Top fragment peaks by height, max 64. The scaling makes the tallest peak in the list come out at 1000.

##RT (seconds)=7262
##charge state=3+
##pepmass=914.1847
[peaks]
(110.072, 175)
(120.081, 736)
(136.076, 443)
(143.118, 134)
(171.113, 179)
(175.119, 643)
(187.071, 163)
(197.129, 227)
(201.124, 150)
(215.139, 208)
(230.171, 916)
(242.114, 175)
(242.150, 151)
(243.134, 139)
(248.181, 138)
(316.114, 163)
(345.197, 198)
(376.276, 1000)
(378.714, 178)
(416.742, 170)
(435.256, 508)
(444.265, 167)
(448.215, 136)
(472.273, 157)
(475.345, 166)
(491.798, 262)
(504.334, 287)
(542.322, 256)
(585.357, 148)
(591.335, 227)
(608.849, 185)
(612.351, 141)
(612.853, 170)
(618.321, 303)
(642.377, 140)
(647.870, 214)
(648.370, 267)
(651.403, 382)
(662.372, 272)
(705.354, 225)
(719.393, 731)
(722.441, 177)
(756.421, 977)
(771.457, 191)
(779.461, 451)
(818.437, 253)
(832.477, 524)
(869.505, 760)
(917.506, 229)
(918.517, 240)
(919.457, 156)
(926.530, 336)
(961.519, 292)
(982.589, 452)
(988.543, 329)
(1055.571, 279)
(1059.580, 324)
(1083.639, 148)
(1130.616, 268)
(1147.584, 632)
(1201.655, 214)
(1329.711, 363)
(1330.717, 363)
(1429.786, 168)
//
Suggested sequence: (tmt)-GANLGNILTGTAVGAAAAAVISGLTGDR
Certainty: 90%
Formula: C114[13C]4H203N34[15N]O39; Mass error: +8.8 ppm; Source protein: SLH domain-containing protein (sek0027, Q8GMR4); Protein positions: 338-365; Taxon: Synechococcus elongatus; Order not fixed by the main ion series: G1-N3, G10-V13, G14-A15, G23-L24, T25-D27
Assigned peaks: [(175.119, "y1"), (230.171, "intact tag"), (242.150, "internal-AAV"), (448.215, "y4"), (472.273, "b3"), (585.357, "b4"), (618.321, "y6"), (642.377, "b5"), (705.354, "y7"), (756.421, "b6"), (818.437, "y8"), (869.505, "b7"), (917.506, "y9"), (918.517, "y9 iso1"), (982.589, "b8"), (988.543, "y10"), (1059.580, "y11"), (1083.639, "b9"), (1130.616, "y12"), (1201.655, "y13"), (1329.711, "y15"), (1330.717, "y15 iso1")]
Apparently also in the isolation window: (tmt)-DVFAGIEADLGEQIEFGAFQK(tmt), charge 3, m/z 914.83; its peaks: y1 376.276, b2 444.265, y2 504.334, b3 591.335, y3 651.403, b4 662.372, b5 719.393, y4 722.441, y5 779.461, b6 832.477, y6 926.530, b7 961.519, y7 1055.571, b9 1147.584

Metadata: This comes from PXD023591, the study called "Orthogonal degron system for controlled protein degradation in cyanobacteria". The sample derives from Synechococcus elongatus PCC 7942 = FACHB-805. The study installs and optimizes an orthogonal degron system for inducible, controlled protein degradation in the cyanobacterium Synechococcus elongatus PCC 7942. Proteome-wide effects were assessed by TMT-labelled quantitative proteomics comparing uninduced cultures with cultures induced for 2 h and 4 h, three replicates each, all multiplexed in one run. Experimental condition: strain: PCC 7942; method: TMT labelling, nanoLC-MS/MS Q Exactive HF-X, HCD DDA; mixed conditions: uninduced, 2 h induced, 4 h induced degron system (3 replicates each). The protein sample was treated with trypsin for digestion.